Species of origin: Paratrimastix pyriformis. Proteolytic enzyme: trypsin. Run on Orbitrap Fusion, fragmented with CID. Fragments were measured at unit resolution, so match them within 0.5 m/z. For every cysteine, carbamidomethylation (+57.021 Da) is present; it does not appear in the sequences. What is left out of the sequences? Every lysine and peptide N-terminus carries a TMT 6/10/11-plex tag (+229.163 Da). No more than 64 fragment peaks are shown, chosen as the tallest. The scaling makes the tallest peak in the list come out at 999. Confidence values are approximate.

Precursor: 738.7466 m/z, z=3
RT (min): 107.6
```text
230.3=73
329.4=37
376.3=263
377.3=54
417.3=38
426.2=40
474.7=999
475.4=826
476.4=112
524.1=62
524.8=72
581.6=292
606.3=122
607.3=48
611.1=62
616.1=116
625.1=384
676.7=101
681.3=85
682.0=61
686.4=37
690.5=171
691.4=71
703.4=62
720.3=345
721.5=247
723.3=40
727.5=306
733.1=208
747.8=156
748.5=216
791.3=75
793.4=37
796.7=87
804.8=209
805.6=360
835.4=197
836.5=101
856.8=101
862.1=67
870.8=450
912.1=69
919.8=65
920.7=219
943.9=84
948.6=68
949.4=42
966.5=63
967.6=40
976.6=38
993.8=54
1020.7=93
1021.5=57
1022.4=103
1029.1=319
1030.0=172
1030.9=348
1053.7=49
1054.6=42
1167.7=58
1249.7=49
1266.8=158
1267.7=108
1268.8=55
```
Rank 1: VKFDVNSMDNMVK
Estimated confidence: 99%
PTMs: only the fixed ones | Monoisotopic mass: 2213.2157 Da | Share of listed intensity explained: 64% | Bonds covered: 12 of 12 | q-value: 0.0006 | From protein: Nucleolar protein 56 (PAPYR_10545, A0ABQ8UBD6) | Location: 972-984 | Precursor neutral mass: 2213.218 Da | Order not shown by the fragments: none
Peak annotations:
```text
230.3=73 [?]
329.4=37 [b1]
376.3=263 [y1]
377.3=54 [y1 iso1]
417.3=38 [b3++]
426.2=40 [?]
474.7=999 [b4++ or y6-H2O++]
475.4=826 [y2]
476.4=112 [y2 iso1]
524.1=62 [?]
524.8=72 [?]
581.6=292 [b6++]
606.3=122 [y3]
607.3=48 [y3 iso1]
611.1=62 [?]
616.1=116 [b7-H2O++]
625.1=384 [b7++]
676.7=101 [?]
681.3=85 [?]
682.0=61 [?]
686.4=37 [b2]
690.5=171 [b8++]
691.4=71 [?]
703.4=62 [y4-NH3]
720.3=345 [y4]
721.5=247 [?]
723.3=40 [?]
727.5=306 [?]
733.1=208 [precursor-H2O+++]
747.8=156 [b9++]
748.5=216 [?]
791.3=75 [?]
793.4=37 [?]
796.7=87 [?]
804.8=209 [b10++]
805.6=360 [a3]
835.4=197 [y5]
836.5=101 [y5 iso1]
856.8=101 [?]
862.1=67 [?]
870.8=450 [b11++]
912.1=69 [?]
919.8=65 [?]
920.7=219 [?]
943.9=84 [y12++]
948.6=68 [b4]
949.4=42 [b4 iso1]
966.5=63 [y6]
967.6=40 [y6 iso1]
976.6=38 [?]
993.8=54 [?]
1020.7=93 [?]
1021.5=57 [?]
1022.4=103 [?]
1029.1=319 [?]
1030.0=172 [?]
1030.9=348 [?]
1053.7=49 [y7]
1054.6=42 [?]
1167.7=58 [y8]
1249.7=49 [?]
1266.8=158 [y9]
1267.7=108 [y9 iso1]
1268.8=55 [?]
```